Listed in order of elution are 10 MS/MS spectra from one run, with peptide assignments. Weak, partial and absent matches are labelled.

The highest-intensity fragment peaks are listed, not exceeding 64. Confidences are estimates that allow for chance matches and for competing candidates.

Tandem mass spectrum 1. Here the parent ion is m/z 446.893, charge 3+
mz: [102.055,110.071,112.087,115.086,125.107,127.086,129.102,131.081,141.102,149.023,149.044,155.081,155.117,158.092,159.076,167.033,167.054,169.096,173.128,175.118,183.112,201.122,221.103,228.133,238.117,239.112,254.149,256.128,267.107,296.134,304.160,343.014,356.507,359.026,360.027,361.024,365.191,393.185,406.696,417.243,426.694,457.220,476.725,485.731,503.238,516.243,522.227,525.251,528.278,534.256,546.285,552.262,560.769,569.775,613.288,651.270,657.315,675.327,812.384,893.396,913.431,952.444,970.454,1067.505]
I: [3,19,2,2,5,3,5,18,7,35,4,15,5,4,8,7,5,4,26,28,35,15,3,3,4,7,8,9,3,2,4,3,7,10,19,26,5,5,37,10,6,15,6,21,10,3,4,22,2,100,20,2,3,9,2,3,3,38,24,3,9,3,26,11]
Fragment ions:
- 175.12: y1
- 304.16: y2
- 417.24: y3
- 546.29: y4
- 675.33: y5
- 812.38: y6
- 406.70: y6++
- 913.43: y7
- 457.22: y7++
- 970.45: y8
- 485.73: y8++
- 1067.51: y9
- 534.26: y9++
- 356.51: y9+++
- 569.78: y10++
- 613.29: y11++
- 201.12: b2
- 158.09: y1-NH3
- 528.28: y4-H2O
- 657.32: y5-H2O
- 952.44: y8-H2O
- 476.73: y8-H2O++
- 525.25: y9-H2O++
- 560.77: y10-H2O++
- 183.11: b2-H2O
- 254.15: b3-H2O
- 173.13: a2
- 127.09: int PG-CO
- 131.08: int SA-CO
- 141.10: int AP-CO
- 155.08: int PG
- 159.08: int SA
- 169.10: int AP
- 221.10: int TH-H2O
- 238.12: int SAP-H2O
- 239.11: int TH
- 256.13: int SAP
- 267.11: int HE
- 296.13: int GTH
- 393.19: int PGTH
- 522.23: int PGTHE
- 651.27: int PGTHEE
- 102.06: E immonium
- 110.07: H immonium
- 112.09: R-NH3 immonium
Ranked matches: {"LSAPGTHEELER": "99%"}
Intensity explained: 79%; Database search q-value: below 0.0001; Species: Phaeodactylum tricornutum; Residues whose order the peaks leave open: none

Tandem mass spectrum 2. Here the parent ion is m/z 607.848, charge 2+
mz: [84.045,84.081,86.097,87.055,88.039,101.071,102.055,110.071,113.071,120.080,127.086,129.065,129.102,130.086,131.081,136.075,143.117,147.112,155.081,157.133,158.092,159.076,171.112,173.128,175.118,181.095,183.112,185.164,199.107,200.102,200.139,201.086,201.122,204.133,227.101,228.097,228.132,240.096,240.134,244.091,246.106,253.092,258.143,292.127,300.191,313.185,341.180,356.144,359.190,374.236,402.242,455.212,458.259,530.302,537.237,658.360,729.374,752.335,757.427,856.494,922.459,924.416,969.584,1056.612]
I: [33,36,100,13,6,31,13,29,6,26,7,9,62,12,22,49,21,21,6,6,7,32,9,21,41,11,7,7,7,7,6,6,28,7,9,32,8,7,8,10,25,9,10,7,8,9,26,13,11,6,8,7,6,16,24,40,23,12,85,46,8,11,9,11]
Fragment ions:
- 175.12: y1
- 402.24: y3
- 530.30: y4
- 658.36: y5
- 757.43: y6
- 856.49: y7
- 969.58: y8
- 1056.61: y9
- 159.08: b2
- 246.11: b3
- 359.19: b4
- 458.26: b5
- 158.09: y1-NH3
- 228.10: b3-H2O
- 341.18: b4-H2O
- 131.08: a2
- 173.13: int SL-CO
- 183.11: int SL-H2O
- 200.14: int VQ-CO
- 201.12: int SL
- 228.13: int VQ
- 300.19: int SLV
- 84.05: Q-NH3 immonium
- 86.10: L/I immonium
- 101.07: Q immonium
Ranked matches: {"SASLVVQQQVR": "99%"}
Intensity explained: 54%; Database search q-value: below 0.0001; Species: Phaeodactylum tricornutum; Residues whose order the peaks leave open: S1-A2, Q9-V10

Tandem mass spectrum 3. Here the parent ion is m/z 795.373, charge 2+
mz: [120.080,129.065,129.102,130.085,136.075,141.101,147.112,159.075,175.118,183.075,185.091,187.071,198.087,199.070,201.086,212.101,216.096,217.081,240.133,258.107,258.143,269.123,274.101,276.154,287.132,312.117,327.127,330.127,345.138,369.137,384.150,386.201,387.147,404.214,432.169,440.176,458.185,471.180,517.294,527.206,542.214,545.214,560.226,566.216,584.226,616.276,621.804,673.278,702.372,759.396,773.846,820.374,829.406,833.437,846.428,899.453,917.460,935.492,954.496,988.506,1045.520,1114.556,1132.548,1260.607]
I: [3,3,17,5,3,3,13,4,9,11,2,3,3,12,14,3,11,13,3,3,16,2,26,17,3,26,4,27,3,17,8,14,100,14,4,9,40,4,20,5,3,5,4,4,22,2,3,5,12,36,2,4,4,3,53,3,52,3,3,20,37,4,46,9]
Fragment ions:
- 147.11: y1
- 276.15: y2
- 404.21: y3
- 517.29: y4
- 702.37: y6
- 759.40: y7
- 846.43: y8
- 917.46: y9
- 988.51: y10
- 1045.52: y11
- 1132.55: y12
- 1260.61: y14
- 201.09: b2
- 330.13: b3
- 387.15: b4
- 458.19: b5
- 545.21: b6
- 673.28: b8
- 129.10: y1-H2O
- 130.09: y1-NH3
- 258.14: y2-H2O
- 386.20: y3-H2O
- 829.41: y8-NH3
- 899.45: y9-H2O
- 621.80: y14-H2O++
- 183.08: b2-H2O
- 312.12: b3-H2O
- 369.14: b4-H2O
- 440.18: b5-H2O
- 527.21: b6-H2O
- 584.23: b7-H2O
- 129.07: int GA
- 159.08: int AS
- 187.07: int EG
- 198.09: int GAS-H2O
- 199.07: int SE-H2O
- 216.10: int GAS
- 217.08: int SE
- 258.11: int QE
- 274.10: int SEG
- 287.13: int ASGA
- 345.14: int SEGA
Ranked matches: {"(ac)-ASEGASGAASGGQLQEK": "99%"}
Intensity explained: 90%; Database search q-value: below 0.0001; Species: Phaeodactylum tricornutum; Residues whose order the peaks leave open: A1-S2, G12-Q13

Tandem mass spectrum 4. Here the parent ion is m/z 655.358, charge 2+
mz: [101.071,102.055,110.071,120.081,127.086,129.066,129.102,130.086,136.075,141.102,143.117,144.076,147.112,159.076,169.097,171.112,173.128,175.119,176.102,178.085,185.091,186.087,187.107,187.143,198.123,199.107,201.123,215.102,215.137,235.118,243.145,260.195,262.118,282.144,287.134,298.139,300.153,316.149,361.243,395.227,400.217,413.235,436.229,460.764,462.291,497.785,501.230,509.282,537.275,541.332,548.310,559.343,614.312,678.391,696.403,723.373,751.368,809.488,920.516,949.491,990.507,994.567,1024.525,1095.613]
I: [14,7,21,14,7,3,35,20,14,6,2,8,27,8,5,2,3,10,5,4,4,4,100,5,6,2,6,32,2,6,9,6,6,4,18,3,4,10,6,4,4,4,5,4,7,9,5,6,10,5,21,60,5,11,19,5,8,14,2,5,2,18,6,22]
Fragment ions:
- 147.11: y1
- 260.20: y2
- 361.24: y3
- 462.29: y4
- 559.34: y5
- 696.40: y6
- 809.49: y7
- 994.57: y9
- 497.79: y9++
- 1095.61: y10
- 548.31: y10++
- 215.10: b2
- 316.15: b3
- 501.23: b5
- 614.31: b6
- 751.37: b7
- 129.10: y1-H2O
- 130.09: y1-NH3
- 541.33: y5-H2O
- 678.39: y6-H2O
- 920.52: y8-NH3
- 460.76: y8-NH3++
- 298.14: b3-H2O
- 187.11: a2
- 723.37: a7
- 159.08: int TG
- 171.11: int PT-CO
- 173.13: int VT-CO
- 186.09: int GQ
- 187.14: int TL-CO
- 199.11: int PT
- 201.12: int VT
- 215.14: int TL
- 235.12: int HP
- 282.14: int PTT-H2O
- 287.13: int TGQ
- 300.15: int PTT
- 400.22: int TGQL
- 413.24: int PTTL
- 436.23: int GQLH
- 101.07: Q immonium
- 110.07: H immonium
Ranked matches: {"DVTGQLHPTTLK": "99%"}
Intensity explained: 80%; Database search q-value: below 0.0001; Species: Phaeodactylum tricornutum; Residues whose order the peaks leave open: D1-V2, G4-Q5

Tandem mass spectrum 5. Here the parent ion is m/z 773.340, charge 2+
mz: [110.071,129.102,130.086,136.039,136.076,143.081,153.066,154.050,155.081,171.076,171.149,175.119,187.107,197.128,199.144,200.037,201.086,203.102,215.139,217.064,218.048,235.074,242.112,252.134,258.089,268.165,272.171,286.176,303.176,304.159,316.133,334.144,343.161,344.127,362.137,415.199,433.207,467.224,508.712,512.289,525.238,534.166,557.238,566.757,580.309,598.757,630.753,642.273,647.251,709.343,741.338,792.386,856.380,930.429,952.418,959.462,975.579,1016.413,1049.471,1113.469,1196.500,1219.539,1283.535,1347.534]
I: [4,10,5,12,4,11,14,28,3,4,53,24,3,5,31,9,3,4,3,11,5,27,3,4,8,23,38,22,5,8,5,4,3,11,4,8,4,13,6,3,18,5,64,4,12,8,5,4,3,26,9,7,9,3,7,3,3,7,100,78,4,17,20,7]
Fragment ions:
- 175.12: y1
- 304.16: y2
- 467.22: y3
- 580.31: y4
- 709.34: y5
- 856.38: y6
- 1016.41: y7
- 508.71: y7++
- 1113.47: y8
- 557.24: y8++
- 630.75: y9++
- 1347.53: y10
- 199.14: b2
- 286.18: b3
- 433.21: b4
- 792.39: y6-CH4SO
- 952.42: y7-CH4SO
- 1049.47: y8-CH4SO
- 525.24: y8-CH4SO++
- 1196.50: y9-CH4SO
- 598.76: y9-CH4SO++
- 1283.54: y10-CH4SO
- 268.17: b3-H2O
- 415.20: b4-H2O
- 171.15: a2
- 741.34: precursor-CH4SO++
- 187.11: int VS
- 217.06: int SM(ox)-H2O
- 235.07: int SM(ox)
- 258.09: int PC(cam)
- 316.13: int VSM(ox)-H2O
- 334.14: int VSM(ox)
- 534.17: int PC(cam)M(ox)E
- 647.25: int PC(cam)M(ox)EL
- 136.08: Y immonium
Ranked matches: {"VVSM(ox)PC(cam)M(ox)ELYER": "99%"}
Intensity explained: 74%; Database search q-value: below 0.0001; Residues whose order the peaks leave open: none

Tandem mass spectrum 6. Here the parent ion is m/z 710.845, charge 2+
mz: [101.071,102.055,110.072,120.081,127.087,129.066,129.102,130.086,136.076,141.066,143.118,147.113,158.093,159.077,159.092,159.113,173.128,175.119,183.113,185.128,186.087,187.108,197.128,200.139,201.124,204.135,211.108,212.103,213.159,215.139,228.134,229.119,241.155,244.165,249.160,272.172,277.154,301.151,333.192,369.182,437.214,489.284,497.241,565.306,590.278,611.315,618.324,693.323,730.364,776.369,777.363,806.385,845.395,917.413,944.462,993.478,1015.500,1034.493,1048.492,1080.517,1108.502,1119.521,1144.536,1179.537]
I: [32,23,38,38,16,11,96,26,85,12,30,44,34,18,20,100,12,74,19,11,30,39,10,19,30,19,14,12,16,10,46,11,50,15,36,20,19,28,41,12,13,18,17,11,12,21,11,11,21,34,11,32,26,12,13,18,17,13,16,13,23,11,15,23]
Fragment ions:
- 175.12: y1
- 272.17: y2
- 730.36: y6
- 845.40: y7
- 944.46: y8
- 1015.50: y9
- 1144.54: y10
- 277.15: b2
- 158.09: y1-NH3
- 249.16: a2
- 101.07: Q immonium
- 102.06: E immonium
- 136.08: Y immonium
Ranked matches: {"LYEAVDQVC(cam)APR": "90%"}
Intensity explained: 26%; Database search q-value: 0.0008; Species: Phaeodactylum tricornutum; Residues whose order the peaks leave open: L1-Y2, Q7-A10
Likely interfering peptide: SVNANQGMEGVWK (2+), giving y1 147.11, b2 187.11, b3 301.15, y2 333.19, y4 489.28, y5 618.32, y7 806.39, y9 1048.49, y10 1119.52

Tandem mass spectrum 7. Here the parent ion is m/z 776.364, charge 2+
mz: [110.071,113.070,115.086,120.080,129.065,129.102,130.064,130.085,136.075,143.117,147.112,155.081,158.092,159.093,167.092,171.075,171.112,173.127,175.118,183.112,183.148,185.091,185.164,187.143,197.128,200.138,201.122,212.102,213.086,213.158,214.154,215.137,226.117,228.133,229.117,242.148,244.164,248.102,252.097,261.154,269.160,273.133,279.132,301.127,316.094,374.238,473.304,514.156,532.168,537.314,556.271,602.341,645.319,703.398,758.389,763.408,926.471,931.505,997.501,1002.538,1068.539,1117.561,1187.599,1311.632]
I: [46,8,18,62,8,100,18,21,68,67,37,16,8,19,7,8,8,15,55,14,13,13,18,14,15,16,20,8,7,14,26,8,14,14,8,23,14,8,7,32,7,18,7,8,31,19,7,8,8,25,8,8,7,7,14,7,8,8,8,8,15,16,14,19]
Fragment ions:
- 147.11: y1
- 261.15: y2
- 374.24: y3
- 473.30: y4
- 602.34: y5
- 703.40: y6
- 931.51: y8
- 1002.54: y9
- 1117.56: y10
- 129.10: y1-H2O
- 130.09: y1-NH3
- 316.09: b3-H2O
- 532.17: b5-H2O
Ranked matches: {"EGM(ox)TDADLTEVINK": "99%"}
Intensity explained: 26%; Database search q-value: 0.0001; Species: Phaeodactylum tricornutum; Residues whose order the peaks leave open: E1-T4, D7-L8

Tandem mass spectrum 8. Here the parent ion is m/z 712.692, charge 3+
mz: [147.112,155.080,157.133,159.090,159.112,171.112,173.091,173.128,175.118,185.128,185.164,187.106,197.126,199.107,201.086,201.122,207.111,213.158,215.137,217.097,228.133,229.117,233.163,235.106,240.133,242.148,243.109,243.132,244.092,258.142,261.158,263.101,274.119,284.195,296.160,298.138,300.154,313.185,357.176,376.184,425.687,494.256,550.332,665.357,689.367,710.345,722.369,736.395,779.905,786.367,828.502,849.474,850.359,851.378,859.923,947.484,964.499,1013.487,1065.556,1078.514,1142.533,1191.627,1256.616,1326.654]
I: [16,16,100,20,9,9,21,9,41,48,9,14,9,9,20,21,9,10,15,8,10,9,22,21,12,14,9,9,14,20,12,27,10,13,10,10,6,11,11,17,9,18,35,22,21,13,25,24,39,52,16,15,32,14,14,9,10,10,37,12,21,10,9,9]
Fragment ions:
- 175.12: y1
- 850.36: y6
- 425.69: y6++
- 185.13: b2
- 786.37: y6-CH4SO
- 1326.65: y11-CH4SO
- 157.13: a2
Ranked matches: {"ALFDLSVAIENLPM(ox)HFM(ox)R": "60%"}

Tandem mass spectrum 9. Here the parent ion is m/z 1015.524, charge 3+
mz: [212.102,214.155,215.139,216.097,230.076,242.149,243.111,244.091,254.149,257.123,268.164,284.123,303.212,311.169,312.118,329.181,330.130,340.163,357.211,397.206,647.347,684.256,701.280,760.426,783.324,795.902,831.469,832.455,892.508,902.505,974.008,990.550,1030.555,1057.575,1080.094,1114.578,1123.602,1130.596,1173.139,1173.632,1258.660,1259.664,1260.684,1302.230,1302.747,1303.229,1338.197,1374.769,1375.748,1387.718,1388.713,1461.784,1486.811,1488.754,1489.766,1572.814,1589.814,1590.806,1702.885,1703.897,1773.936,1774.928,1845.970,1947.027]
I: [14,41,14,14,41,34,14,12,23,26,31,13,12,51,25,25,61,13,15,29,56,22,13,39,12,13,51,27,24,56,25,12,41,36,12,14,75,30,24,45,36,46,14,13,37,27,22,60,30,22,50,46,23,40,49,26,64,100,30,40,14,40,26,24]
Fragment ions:
- 303.21: y2
- 647.35: y5
- 760.43: y6
- 831.47: y7
- 902.51: y8
- 1130.60: y10
- 1258.66: y11
- 1387.72: y12
- 1488.75: y13
- 1589.81: y14
- 1702.89: y15
- 1773.94: y16
- 257.12: b3
- 701.28: b7
- 1572.81: y14-NH3
- 1114.58: y21-NH3++
- 684.26: b7-NH3
- 783.32: b8-NH3
- 311.17: int LTN-H2O
- 329.18: int LTN
- 357.21: int LTAA
- 1259.66: y11 isotope
- 1489.77: y13 isotope
- 1590.81: y14 isotope
- 1703.90: y15 isotope
Ranked matches: {"AANDSNQVSVLTAALTTEQDIAALTNERK": "99%"}
Intensity explained: 44%; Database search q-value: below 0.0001; Species: Phaeodactylum tricornutum; Residues whose order the peaks leave open: A1-N3, D4-Q7, V8-A13, D20-I21, T25-E27, R28-K29

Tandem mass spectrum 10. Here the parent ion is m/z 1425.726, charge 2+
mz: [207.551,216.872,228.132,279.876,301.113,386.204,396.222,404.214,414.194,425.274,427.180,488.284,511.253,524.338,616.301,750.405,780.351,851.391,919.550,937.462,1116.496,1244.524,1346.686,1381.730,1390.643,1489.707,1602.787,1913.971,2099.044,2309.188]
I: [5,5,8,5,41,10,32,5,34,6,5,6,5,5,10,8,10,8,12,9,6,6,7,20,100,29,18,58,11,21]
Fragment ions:
- 404.21: y4
- 780.35: y7
- 851.39: y8
- 1390.64: y13
- 1489.71: y14
- 1602.79: y15
- 1913.97: y18
- 2099.04: y20
- 2309.19: y22
- 301.11: b3
- 414.19: b4
- 937.46: b9
- 386.20: y4-H2O
- 228.13: int NL
- 396.22: int QPIG
- 425.27: int PTLL
- 427.18: int PAEE
- 524.34: int PTLLV
Ranked matches: {"DANLQPIGQPTLLVPAEELANDFEAGK": "90%"}
Intensity explained: 81%; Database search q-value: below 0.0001; Species: Phaeodactylum tricornutum; Residues whose order the peaks leave open: D1-N3, P6-I7, G8-Q9, P10-L12, P15-L19, N21-F23, E24-K27

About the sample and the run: The sample derives from Phaeodactylum tricornutum. Experimental condition: material: cells. Digestion of the proteins employed trypsin. Acquired on Q Exactive Plus.